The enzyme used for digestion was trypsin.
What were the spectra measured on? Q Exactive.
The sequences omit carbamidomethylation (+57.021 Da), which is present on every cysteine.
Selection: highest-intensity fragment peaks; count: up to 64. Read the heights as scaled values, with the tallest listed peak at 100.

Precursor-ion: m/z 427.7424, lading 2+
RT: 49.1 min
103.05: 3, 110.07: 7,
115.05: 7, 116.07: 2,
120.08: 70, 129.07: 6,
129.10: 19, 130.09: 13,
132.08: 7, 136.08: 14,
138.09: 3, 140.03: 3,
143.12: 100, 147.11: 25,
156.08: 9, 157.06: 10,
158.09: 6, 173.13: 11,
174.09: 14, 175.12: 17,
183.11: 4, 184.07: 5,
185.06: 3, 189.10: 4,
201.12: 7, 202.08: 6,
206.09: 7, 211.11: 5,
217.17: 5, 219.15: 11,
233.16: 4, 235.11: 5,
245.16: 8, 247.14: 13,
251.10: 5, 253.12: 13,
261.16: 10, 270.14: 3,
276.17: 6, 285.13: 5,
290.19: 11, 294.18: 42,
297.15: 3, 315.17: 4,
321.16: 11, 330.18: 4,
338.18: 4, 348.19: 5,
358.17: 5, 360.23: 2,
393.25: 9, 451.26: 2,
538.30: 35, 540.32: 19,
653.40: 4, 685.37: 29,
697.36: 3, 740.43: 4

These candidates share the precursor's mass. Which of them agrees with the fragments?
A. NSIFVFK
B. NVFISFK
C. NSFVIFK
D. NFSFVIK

A: NSIFVFK. Tally of matched b and y ions: 8 for A, 3 for B, 5 for C and 2 for D.

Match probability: 99%
Explained peaks: 147.11 = y1, 294.18 = y2, 393.25 = y3, 540.32 = y4, 653.40 = y5, 740.43 = y6, 202.08 = b2, 315.17 = b3, 129.10 = y1-H2O, 130.09 = y1-NH3, 276.17 = y2-H2O, 184.07 = b2-H2O, 185.06 = b2-NH3, 297.15 = b3-H2O, 174.09 = a2, 330.18 = internal SIF-H2O, 348.19 = internal SIF, 360.23 = internal IFV, 120.08 = imm(F)